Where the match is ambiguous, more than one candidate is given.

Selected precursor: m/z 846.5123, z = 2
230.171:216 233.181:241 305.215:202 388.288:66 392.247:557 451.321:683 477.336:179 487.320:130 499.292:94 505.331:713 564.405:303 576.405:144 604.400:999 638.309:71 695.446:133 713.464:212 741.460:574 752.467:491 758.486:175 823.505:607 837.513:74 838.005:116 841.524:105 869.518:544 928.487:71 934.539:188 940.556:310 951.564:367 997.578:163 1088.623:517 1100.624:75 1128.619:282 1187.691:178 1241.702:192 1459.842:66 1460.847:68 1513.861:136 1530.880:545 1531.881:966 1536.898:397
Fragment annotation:
m/z 451.321: y1+
m/z 564.405: y2+
m/z 695.446: y3+
m/z 752.467: y4+
m/z 823.505: y5+
m/z 951.564: y6+
m/z 1088.623: y7+
m/z 1187.691: y8+
m/z 392.247: b1+
m/z 505.331: b2+
m/z 604.400: b3+
m/z 741.460: b4+
m/z 869.518: b5+
m/z 940.556: b6+
m/z 997.578: b7+
m/z 499.292: b7++
m/z 1128.619: b8+
m/z 1241.702: b9+
m/z 934.539: y6-NH3+
m/z 487.320: b2-H2O+
m/z 477.336: a2+
m/z 576.405: a3+
m/z 713.464: a4+
m/z 841.524: a5+
m/z 1100.624: a8+
m/z 837.513: parent-H2O++
m/z 838.005: parent-NH3++
m/z 305.215: whole tag
Proposed peptide: (tmtpro)-SIVHQAGMLK(tmtpro) (prob. 99%)
PTMs: a TMTpro tag on the N-terminus and a TMTpro tag on K10
Formula: C63[13C]14H132N16[15N]4O19S
Calculated monoisotopic mass: 1691.0049 Da
Matched intensity: 75%
Bonds covered: 9 of 9
Taxon: Homo sapiens
Specificity: one end was not made by the enzyme

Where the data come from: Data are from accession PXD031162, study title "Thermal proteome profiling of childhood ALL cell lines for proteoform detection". Derived from Homo sapiens. Experimental condition: material: cells; health: childhood B cell precursor acute lymphoblastic leukemia; extract: soluble protein after heat treatment; fraction: 57. Enzyme: trypsin. Run on Q Exactive HF, fragmented with HCD.